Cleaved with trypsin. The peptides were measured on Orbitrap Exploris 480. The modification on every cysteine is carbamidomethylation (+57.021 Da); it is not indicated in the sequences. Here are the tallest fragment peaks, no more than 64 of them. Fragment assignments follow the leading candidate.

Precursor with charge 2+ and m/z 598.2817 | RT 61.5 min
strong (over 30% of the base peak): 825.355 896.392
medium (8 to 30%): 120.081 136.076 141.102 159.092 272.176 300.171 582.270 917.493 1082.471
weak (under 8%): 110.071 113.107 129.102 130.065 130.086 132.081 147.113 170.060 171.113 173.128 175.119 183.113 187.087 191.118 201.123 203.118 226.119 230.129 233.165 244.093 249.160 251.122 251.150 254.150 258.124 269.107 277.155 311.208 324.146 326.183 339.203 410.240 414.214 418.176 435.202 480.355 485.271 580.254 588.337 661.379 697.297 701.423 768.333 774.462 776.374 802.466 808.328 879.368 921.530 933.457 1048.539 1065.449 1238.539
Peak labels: 896.392 (y8), 825.355 (y7), 582.270 (y4), 1082.471 (y9), 120.081 (immonium F), 272.176 (a2), 159.092 (immonium W), 300.171 (b2), 175.119 (y1), 697.297 (y5), 768.333 (y6), 879.368 (y8-NH3), 230.129 (internal WA-CO), 435.202 (y3), 1065.449 (y9-NH3), 258.124 (internal WA), 244.093 (internal GAD), 418.176 (y3-NH3), 808.328 (y7-NH3)
Candidate sequences:
#1 IWAGADFMER 99%
Modifications: none
Formula: C54H78N14O15S
Precursor error: -0.3 ppm
Cleavages seen: 8 of 9
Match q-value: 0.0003